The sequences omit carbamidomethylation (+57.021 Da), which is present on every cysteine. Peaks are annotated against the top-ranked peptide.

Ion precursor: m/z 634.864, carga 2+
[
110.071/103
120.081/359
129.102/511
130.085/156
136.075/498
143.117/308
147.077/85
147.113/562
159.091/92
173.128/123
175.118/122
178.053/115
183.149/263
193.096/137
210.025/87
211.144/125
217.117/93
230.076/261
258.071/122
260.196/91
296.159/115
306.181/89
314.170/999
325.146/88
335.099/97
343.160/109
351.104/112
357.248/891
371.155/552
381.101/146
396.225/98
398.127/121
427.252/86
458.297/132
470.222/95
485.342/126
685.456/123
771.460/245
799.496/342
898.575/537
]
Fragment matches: 129.102: y1-H2O+ | 130.085: y1-NH3+ | 147.113: y1+ | 183.149: int PI-CO | 211.144: int PI | 230.076: a2+ | 258.071: b2+ | 260.196: y2+ | 343.160: a3+ | 357.248: y3+ | 371.155: b3+ | 470.222: b4+ | 485.342: y4+ | 685.456: y6+ | 799.496: y7+ | 898.575: y8+
Interpretation: [Formyl]-NDIVNSLKPIK, 0.85
Mods: formylation on the N-terminus | Explained intensity: 52% | Bond coverage: 8 of 10 | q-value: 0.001 | Taxon: Dictyostelium discoideum | Measured neutral mass: 1267.713 Da | Stretches of unproven order: N1-D2, S6-L7

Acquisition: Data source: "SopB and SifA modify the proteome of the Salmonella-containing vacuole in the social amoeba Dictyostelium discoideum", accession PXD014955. The study's record names Dictyostelium discoideum and Salmonella enterica subsp. enterica serovar Typhimurium str. 14028S. Conditions of this sample: fraction: gel slice 1. Cleavage enzyme: trypsin. Instrument: Q Exactive, HCD.